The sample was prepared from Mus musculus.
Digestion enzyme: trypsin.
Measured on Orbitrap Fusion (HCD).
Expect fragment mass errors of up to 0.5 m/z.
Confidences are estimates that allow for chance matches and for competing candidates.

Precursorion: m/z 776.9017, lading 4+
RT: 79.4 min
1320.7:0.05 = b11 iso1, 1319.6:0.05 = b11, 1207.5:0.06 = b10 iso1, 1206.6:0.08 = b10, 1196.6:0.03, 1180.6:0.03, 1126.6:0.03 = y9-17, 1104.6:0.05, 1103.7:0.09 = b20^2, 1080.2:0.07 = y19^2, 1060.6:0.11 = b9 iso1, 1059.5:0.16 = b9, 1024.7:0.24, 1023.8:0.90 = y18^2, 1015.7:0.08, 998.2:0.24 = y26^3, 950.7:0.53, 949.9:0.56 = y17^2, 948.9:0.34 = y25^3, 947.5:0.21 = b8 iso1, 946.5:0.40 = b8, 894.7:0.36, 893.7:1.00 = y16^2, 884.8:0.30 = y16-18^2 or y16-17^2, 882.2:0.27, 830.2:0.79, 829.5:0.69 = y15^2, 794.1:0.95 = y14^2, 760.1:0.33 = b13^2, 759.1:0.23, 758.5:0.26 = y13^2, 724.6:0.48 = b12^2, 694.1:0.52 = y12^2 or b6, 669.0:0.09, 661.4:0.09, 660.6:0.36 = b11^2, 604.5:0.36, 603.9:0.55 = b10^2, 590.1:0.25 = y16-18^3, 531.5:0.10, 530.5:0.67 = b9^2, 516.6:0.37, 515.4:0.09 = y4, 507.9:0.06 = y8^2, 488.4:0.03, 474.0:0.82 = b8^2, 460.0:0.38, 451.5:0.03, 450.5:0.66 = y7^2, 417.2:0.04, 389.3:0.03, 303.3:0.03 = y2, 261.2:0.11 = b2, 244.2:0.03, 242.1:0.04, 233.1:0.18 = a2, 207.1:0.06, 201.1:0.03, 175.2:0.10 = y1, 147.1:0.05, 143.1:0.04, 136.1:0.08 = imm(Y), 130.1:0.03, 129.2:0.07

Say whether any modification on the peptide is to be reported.
Nope.

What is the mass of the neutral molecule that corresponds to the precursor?
Take the m/z, subtract 1.00728, multiply what remains by 4, and you get 3103.578 Da.

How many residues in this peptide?
It has 27 residues.

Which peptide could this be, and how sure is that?
IFYGRGDHIFLQAAEGSVEDIRDIVQR 0.99

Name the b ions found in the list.
b2, b8, b9, b10, b11, b12, b13 and b20.

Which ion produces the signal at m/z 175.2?
m/z 175.2, ion y1, the last residue (R), charge 1+.